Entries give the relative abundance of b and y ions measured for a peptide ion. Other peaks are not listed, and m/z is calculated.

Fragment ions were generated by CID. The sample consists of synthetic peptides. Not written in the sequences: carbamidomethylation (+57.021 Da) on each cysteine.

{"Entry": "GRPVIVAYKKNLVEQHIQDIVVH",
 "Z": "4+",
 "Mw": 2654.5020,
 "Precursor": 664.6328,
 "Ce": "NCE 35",
 "mz": [214.130, 234.152, 255.145, 262.171, 311.183, 311.705, 320.847, 328.871, 347.224, 354.214, 363.533, 371.569, 410.251, 412.237, 447.278, 467.298, 477.265, 480.301, 480.767, 515.279, 523.315, 523.335, 544.796, 556.851, 557.977, 566.002, 582.325, 609.317, 611.688, 613.872, 622.404, 649.383, 655.030, 670.414, 692.069, 693.441, 710.383, 711.732, 715.394, 719.948, 749.427, 768.106, 772.415, 782.450, 784.470, 801.129, 814.800, 823.467, 836.462, 848.499, 856.504, 866.834, 900.510, 917.028, 960.526, 973.570, 982.042, 984.599, 1017.560, 1037.600, 1088.585, 1095.113, 1112.694, 1123.636, 1151.655, 1201.189, 1217.627, 1221.697, 1226.737, 1316.696, 1429.780, 1438.889, 1567.932, 1671.918],
 "intensity": [2.9, 0.4, 8.2, 0.1, 0.5, 1.8, 0.3, 0.8, 2.8, 4.1, 1.6, 0.8, 1.8, 2.6, 1.3, 9.4, 0.4, 0.4, 8.2, 1.2, 8.4, 8.4, 12.3, 12.2, 14.2, 2.6, 7.3, 4.6, 40.4, 7.0, 13.0, 32.7, 3.0, 4.8, 15.9, 30.9, 18.0, 9.6, 7.5, 9.6, 3.6, 51.3, 27.8, 2.7, 51.1, 100.0, 29.8, 18.8, 27.8, 20.1, 30.3, 3.5, 6.0, 8.0, 5.2, 8.5, 2.9, 16.9, 2.6, 1.1, 1.5, 5.3, 0.8, 0.2, 2.3, 4.5, 1.6, 0.1, 0.2, 0.6, 0.4, 0.2, 0.2, 0.1],
 "ion": ["b2", "y4^2+", "y2", "b5^2+", "b3", "b6^2+", "y8^3+", "b9^3+", "b7^2+", "y3", "y9^3+", "b10^3+", "b4", "y7^2+", "b12^3+", "y4", "y12^3+", "b13^3+", "y8^2+", "y13^3+", "b14^3+", "b5", "y9^2+", "b10^2+", "y14^3+", "b15^3+", "y5", "y10^2+", "b16^3+", "b11^2+", "b6", "b17^3+", "y16^3+", "b12^2+", "b18^3+", "b7", "y6", "y18^3+", "y12^2+", "b13^2+", "y19^3+", "b20^3+", "y13^2+", "y20^3+", "b14^2+", "b21^3+", "y21^3+", "y7", "y14^2+", "b15^2+", "b8", "y22^3+", "y15^2+", "b16^2+", "y8", "b17^2+", "y16^2+", "b9", "y17^2+", "b18^2+", "y9", "b19^2+", "b10", "y19^2+", "b20^2+", "b21^2+", "y10", "y21^2+", "b11", "y11", "y12", "b13", "b14", "y14"]}

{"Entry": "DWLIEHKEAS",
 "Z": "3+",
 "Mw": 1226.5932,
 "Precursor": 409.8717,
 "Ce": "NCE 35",
 "mz": [177.087, 217.616, 286.145, 302.114, 306.130, 350.667, 415.198, 434.225, 461.743, 526.264, 528.282, 556.790, 561.783, 571.283, 657.324, 700.326, 794.383, 813.410, 922.478, 926.494],
 "intensity": [1.1, 1.3, 15.8, 100.0, 0.8, 11.2, 4.1, 9.7, 1.3, 9.3, 4.5, 8.5, 11.8, 23.3, 0.2, 12.4, 0.1, 0.7, 0.1, 0.1],
 "ion": ["y2", "y4^2+", "y5^2+", "b2", "y3", "y6^2+", "b3", "y4", "b7^2+", "b8^2+", "b4", "y9^2+", "b9^2+", "y5", "b5", "y6", "b6", "y7", "b7", "y8"]}

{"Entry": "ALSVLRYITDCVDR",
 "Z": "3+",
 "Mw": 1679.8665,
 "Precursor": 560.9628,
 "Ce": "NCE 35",
 "mz": [175.119, 185.128, 195.111, 272.160, 275.126, 290.146, 320.711, 332.640, 371.229, 383.163, 389.214, 402.242, 439.705, 458.784, 484.313, 509.308, 521.237, 549.245, 566.822, 599.288, 640.414, 646.837, 655.830, 664.272, 696.371, 705.364, 748.880, 753.885, 765.320, 803.477, 805.422, 878.404, 916.561, 1017.609, 1041.467, 1132.636, 1292.667],
 "intensity": [3.6, 9.1, 0.2, 3.1, 1.3, 2.7, 1.4, 4.7, 2.7, 11.2, 5.1, 5.1, 3.7, 19.8, 2.2, 15.7, 2.7, 34.6, 1.0, 17.3, 2.5, 5.0, 35.8, 13.1, 3.2, 14.1, 100.0, 10.5, 45.2, 8.4, 5.7, 2.2, 4.8, 1.2, 0.7, 0.3, 0.1],
 "ion": ["y1", "b2", "y3^2+", "b3", "y4^2+", "y2", "b6^2+", "y5^2+", "b4", "y6^2+", "y3", "b7^2+", "y7^2+", "b8^2+", "b5", "b9^2+", "y8^2+", "y4", "b10^2+", "y9^2+", "b6", "b11^2+", "y10^2+", "y5", "b12^2+", "y11^2+", "y12^2+", "b13^2+", "y6", "b7", "y13^2+", "y7", "b8", "b9", "y8", "b10", "b11"]}

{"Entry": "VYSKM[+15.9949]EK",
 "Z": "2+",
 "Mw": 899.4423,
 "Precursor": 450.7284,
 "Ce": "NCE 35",
 "mz": [147.113, 239.637, 263.139, 276.147, 276.155, 313.154, 319.663, 350.171, 377.676, 401.194, 423.191, 478.266, 551.286, 625.301, 638.318, 754.344, 801.381],
 "intensity": [2.9, 0.1, 17.4, 1.1, 1.1, 0.9, 5.7, 4.0, 1.3, 36.1, 7.2, 0.7, 5.7, 2.5, 100.0, 9.0, 9.1],
 "ion": ["y1", "b4^2+", "b2", "y4^2+", "y2", "b5^2+", "y5^2+", "b3", "b6^2+", "y6^2+", "y3", "b4", "y4", "b5", "y5", "b6", "y6"]}

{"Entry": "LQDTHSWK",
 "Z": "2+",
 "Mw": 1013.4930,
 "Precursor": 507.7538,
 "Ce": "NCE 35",
 "mz": [147.113, 242.150, 298.145, 329.669, 333.192, 357.177, 387.182, 420.224, 434.701, 451.212, 458.225, 557.283, 595.283, 658.331, 682.315, 773.358, 868.395, 901.416],
 "intensity": [2.4, 18.7, 0.8, 0.5, 7.2, 8.0, 3.3, 15.2, 3.0, 13.4, 2.5, 6.8, 7.8, 17.1, 6.1, 100.0, 9.0, 5.8],
 "ion": ["y1", "b2", "b5^2+", "y5^2+", "y2", "b3", "y6^2+", "y3", "b7^2+", "y7^2+", "b4", "y4", "b5", "y5", "b6", "y6", "b7", "y7"]}

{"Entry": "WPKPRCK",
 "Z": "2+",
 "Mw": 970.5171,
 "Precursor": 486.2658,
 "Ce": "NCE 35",
 "mz": [147.113, 255.147, 280.652, 284.139, 307.143, 333.198, 344.700, 393.226, 412.234, 413.213, 509.287, 560.297, 665.388, 688.392, 785.445, 825.419],
 "intensity": [0.5, 3.5, 13.4, 9.7, 1.9, 1.3, 100.0, 51.7, 29.8, 27.7, 0.2, 71.6, 5.2, 29.9, 13.9, 1.6],
 "ion": ["y1", "b4^2+", "y4^2+", "b2", "y2", "b5^2+", "y5^2+", "y6^2+", "b3", "b6^2+", "b4", "y4", "b5", "y5", "y6", "b6"]}

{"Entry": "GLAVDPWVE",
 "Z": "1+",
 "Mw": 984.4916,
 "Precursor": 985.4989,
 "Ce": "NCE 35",
 "mz": [341.218, 433.208, 456.245, 530.261, 553.298, 645.288, 739.377, 744.356, 815.393, 838.446, 928.477],
 "intensity": [0.5, 1.2, 1.4, 47.4, 3.7, 13.4, 26.9, 3.1, 3.2, 100.0, 0.1],
 "ion": ["b4", "y3", "b5", "y4", "b6", "y5", "b7", "y6", "y7", "b8", "y8"]}

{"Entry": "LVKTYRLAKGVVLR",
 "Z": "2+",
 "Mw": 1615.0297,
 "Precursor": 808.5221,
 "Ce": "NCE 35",
 "mz": [288.203, 341.255, 387.271, 428.292, 437.779, 442.302, 473.298, 486.340, 506.343, 537.345, 543.361, 587.875, 605.366, 615.390, 638.398, 664.924, 671.456, 702.446, 721.466, 742.493, 751.980, 761.467, 855.577, 874.551, 945.588, 1011.679, 1073.683, 1130.704, 1174.742, 1229.773, 1275.790, 1328.841, 1403.885, 1441.925],
 "intensity": [9.9, 7.3, 9.8, 0.5, 1.2, 15.2, 5.2, 13.7, 14.1, 6.9, 58.5, 31.6, 19.9, 37.3, 33.7, 28.6, 43.0, 25.7, 44.5, 59.8, 19.9, 69.2, 98.8, 19.9, 24.9, 3.9, 56.4, 6.3, 2.1, 25.3, 2.9, 20.3, 0.8, 100.0],
 "ion": ["y2", "b3", "y3", "y8^2+", "b7^2+", "b4", "b8^2+", "y4", "y9^2+", "b9^2+", "y5", "y10^2+", "b5", "b11^2+", "y11^2+", "b12^2+", "y6", "y12^2+", "b13^2+", "y7", "y13^2+", "b6", "y8", "b7", "b8", "y9", "b9", "b10", "y10", "b11", "y11", "b12", "y12", "b13"]}

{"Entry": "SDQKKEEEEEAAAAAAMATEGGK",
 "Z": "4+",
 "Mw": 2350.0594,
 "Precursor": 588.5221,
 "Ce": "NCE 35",
 "mz": [203.066, 204.134, 230.114, 239.457, 246.127, 261.156, 281.645, 294.161, 325.486, 331.125, 347.165, 358.682, 368.500, 382.684, 390.198, 411.514, 418.203, 423.204, 435.193, 458.872, 459.220, 482.551, 489.240, 491.246, 506.230, 529.909, 552.246, 553.588, 560.277, 562.283, 597.268, 620.948, 624.798, 631.623, 652.286, 674.321, 687.805, 689.319, 693.324, 697.644, 716.651, 717.007, 723.323, 735.659, 755.350, 758.842, 764.361, 794.360, 818.362, 829.879, 835.398, 845.400, 895.399, 906.435, 930.918, 974.443, 977.472, 981.441, 1010.978, 1048.509, 1232.528],
 "intensity": [2.1, 0.6, 2.7, 0.1, 0.9, 4.1, 0.6, 0.6, 1.1, 1.6, 10.7, 1.4, 0.3, 4.3, 10.8, 3.3, 4.0, 0.5, 1.3, 3.4, 3.4, 5.7, 2.7, 29.2, 23.3, 68.9, 6.2, 60.4, 14.2, 50.7, 13.8, 37.5, 1.4, 2.1, 1.1, 3.1, 2.4, 0.9, 37.7, 3.4, 10.3, 10.3, 16.7, 5.6, 3.6, 49.3, 16.3, 75.2, 1.9, 100.0, 5.5, 1.8, 4.9, 1.4, 2.9, 0.1, 1.0, 0.1, 0.1, 0.2, 0.1],
 "ion": ["b2", "y2", "b4^2+", "b6^3+", "y5^2+", "y3", "y6^2+", "b5^2+", "b8^3+", "b3", "y7^2+", "b6^2+", "b9^3+", "y8^2+", "y4", "b10^3+", "y9^2+", "b7^2+", "b11^3+", "b12^3+", "b4", "b13^3+", "y11^2+", "y5", "b14^3+", "b15^3+", "b9^2+", "b16^3+", "y13^2+", "y6", "b17^3+", "b18^3+", "y14^2+", "y19^3+", "b11^2+", "y20^3+", "b12^2+", "y15^2+", "y7", "b20^3+", "b21^3+", "y21^3+", "b13^2+", "b22^3+", "y22^3+", "b14^2+", "y8", "b15^2+", "y17^2+", "b16^2+", "y9", "b7", "b17^2+", "y10", "b18^2+", "b8", "y11", "b19^2+", "y20^2+", "y12", "b10"]}

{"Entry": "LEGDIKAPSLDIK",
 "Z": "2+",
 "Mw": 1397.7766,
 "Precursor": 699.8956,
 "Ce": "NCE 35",
 "mz": [243.134, 260.197, 300.155, 364.203, 372.219, 375.224, 415.182, 436.266, 456.245, 488.308, 492.808, 528.266, 550.322, 570.301, 575.340, 578.832, 626.843, 643.354, 656.361, 672.393, 727.398, 743.430, 824.451, 871.525, 911.483, 984.609, 1024.567, 1099.636, 1139.594, 1156.657, 1252.678, 1285.700],
 "intensity": [9.0, 30.2, 3.9, 1.1, 2.5, 6.1, 21.6, 3.8, 3.1, 4.2, 20.2, 20.0, 11.7, 12.6, 1.8, 53.9, 8.8, 19.0, 13.6, 69.0, 29.1, 52.0, 3.0, 51.2, 2.5, 32.1, 6.6, 1.6, 100.0, 11.4, 29.1, 0.5],
 "ion": ["b2", "y2", "b3", "b7^2+", "y7^2+", "y3", "b4", "y8^2+", "b9^2+", "y4", "y9^2+", "b5", "y10^2+", "b11^2+", "y5", "y11^2+", "b12^2+", "y12^2+", "b6", "y6", "b7", "y7", "b8", "y8", "b9", "y9", "b10", "y10", "b11", "y11", "b12", "y12"]}

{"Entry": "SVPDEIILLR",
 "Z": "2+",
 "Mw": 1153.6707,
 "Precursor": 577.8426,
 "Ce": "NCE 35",
 "mz": [175.119, 187.108, 284.160, 288.203, 399.187, 401.287, 484.792, 514.371, 528.230, 534.327, 627.455, 641.314, 754.398, 756.498, 867.482, 871.525, 968.578, 980.566],
 "intensity": [0.2, 1.4, 0.1, 0.9, 0.1, 1.4, 100.0, 0.8, 0.3, 0.1, 0.5, 0.5, 0.9, 0.2, 0.6, 0.2, 12.0, 0.5],
 "ion": ["y1", "b2", "b3", "y2", "b4", "y3", "y8^2+", "y4", "b5", "y9^2+", "y5", "b6", "b7", "y6", "b8", "y7", "y8", "b9"]}